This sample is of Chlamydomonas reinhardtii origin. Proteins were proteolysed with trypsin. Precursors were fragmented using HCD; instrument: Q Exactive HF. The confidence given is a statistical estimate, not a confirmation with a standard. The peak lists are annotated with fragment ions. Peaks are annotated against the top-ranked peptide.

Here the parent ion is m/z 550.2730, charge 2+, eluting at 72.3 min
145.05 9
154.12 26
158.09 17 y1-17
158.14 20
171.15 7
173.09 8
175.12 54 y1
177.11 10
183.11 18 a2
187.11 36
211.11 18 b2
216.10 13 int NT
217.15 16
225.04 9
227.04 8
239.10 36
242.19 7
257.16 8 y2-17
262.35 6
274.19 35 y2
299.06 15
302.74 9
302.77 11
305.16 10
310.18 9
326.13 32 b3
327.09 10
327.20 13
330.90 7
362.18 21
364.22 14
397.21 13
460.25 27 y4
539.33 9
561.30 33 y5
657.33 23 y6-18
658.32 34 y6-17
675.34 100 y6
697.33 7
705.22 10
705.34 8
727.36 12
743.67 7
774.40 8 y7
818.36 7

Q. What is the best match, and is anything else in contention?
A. [Gln->pyro-Glu]-QVDVNTGEVR (high, 99%)

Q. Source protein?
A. Glutamine cyclotransferase (CHLRE_11g476150v5, A8JFN9), residues 101 to 110.